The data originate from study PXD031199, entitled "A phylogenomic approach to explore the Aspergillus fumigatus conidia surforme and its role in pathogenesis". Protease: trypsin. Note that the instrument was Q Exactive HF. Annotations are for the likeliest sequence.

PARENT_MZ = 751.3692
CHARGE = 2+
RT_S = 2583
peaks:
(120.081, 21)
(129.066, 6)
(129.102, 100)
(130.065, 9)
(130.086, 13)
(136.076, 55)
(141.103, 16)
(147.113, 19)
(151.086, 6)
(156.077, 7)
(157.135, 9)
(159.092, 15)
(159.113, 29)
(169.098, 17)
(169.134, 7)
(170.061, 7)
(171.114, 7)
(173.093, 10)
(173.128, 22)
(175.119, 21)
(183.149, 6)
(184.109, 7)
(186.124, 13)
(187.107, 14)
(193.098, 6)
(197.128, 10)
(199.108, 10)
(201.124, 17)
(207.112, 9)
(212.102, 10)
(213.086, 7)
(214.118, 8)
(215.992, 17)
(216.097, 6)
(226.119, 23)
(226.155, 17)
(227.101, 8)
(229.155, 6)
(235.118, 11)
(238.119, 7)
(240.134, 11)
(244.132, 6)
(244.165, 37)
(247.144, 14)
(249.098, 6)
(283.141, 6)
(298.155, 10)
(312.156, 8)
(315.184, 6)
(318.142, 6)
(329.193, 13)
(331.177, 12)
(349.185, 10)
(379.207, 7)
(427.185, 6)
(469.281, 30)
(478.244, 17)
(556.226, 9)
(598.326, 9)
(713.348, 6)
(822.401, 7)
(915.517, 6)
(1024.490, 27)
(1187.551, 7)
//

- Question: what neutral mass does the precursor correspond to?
  1500.724 Da, calculated as (m/z − 1.00728) × 2.

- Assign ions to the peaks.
  147.113 y1 | 244.165 y2 | 469.281 y4 | 598.326 y5 | 713.348 y6 | 1024.490 y9 | 1187.551 y10 | 315.184 b2 | 478.244 b3 | 129.102 y1-H2O | 130.086 y1-NH3 | 226.155 y2-H2O | 298.155 b2-NH3 | 312.156 internal PVD | 427.185 internal PVDD | 556.226 internal PVDDE | 136.076 Imm-Y | 159.092 Imm-W

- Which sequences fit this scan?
  KWYPVDDEPQPK [99%]

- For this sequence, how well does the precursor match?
  The error is -0.7 ppm relative to the theoretical m/z of 751.3697.

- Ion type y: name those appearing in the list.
  y1, y2, y4, y5, y6, y9 and y10.

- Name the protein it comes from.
  60S ribosomal protein L6 (AFUA_1G11130, Q4WSZ2, Aspergillus fumigatus), residues 26 to 37 (other genes whose proteins hold it: 1).